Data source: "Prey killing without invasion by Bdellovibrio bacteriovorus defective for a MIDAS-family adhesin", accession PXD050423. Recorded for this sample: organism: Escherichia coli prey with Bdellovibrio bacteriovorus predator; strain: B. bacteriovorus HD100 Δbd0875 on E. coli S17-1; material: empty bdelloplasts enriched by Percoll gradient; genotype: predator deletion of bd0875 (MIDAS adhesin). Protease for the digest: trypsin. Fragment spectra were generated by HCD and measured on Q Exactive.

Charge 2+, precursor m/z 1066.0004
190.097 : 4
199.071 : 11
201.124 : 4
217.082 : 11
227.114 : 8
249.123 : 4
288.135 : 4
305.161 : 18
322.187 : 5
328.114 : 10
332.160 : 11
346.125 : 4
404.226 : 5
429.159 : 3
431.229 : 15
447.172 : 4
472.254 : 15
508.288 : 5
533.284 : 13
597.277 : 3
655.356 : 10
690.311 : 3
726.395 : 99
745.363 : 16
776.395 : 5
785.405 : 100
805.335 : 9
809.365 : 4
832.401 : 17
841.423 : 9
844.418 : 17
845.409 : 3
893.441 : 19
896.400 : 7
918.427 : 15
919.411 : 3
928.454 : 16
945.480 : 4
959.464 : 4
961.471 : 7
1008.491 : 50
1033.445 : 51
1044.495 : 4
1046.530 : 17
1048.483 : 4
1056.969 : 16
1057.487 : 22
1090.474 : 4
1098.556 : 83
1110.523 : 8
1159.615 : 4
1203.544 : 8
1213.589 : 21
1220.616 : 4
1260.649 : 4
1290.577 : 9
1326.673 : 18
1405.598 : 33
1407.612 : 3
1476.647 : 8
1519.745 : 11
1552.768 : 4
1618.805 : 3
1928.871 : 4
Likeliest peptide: DTETDSRLDGLSDAFSVFR
Match confidence: near certain
Calculated mass: 2129.9865 Da
Precursor error: -0.1 ppm
Bonds covered: 15 of 18
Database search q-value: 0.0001
Neutral mass: 2129.986 Da
Annotated peaks: b2-H2O = 199.07 | LS internal = 201.12 | b2 = 217.08 | y2-NH3 = 305.16 | y2 = 322.19 | b3-H2O = 328.11 | b3 = 346.13 | y3-NH3 = 404.23 | b4-H2O = 429.16 | b4 = 447.17 | DSRL internal = 472.25 | y4 = 508.29 | y5 = 655.36 | y6 = 726.40 | y14-H2O^2 = 776.40 | y14^2 = 785.41 | b7 = 805.34 | y7 = 841.42 | y16^2 = 893.44 | b17-H2O^2 = 896.40 | b8 = 918.43 | y8 = 928.45 | y18^2 = 1008.49 | b9 = 1033.45 | prec-NH3^2 = 1057.49 | b10 = 1090.47 | y10 = 1098.56 | b11 = 1203.54 | y11 = 1213.59 | b12 = 1290.58 | y12 = 1326.67 | b13 = 1405.60 | b14 = 1476.65 | y14-NH3 = 1552.77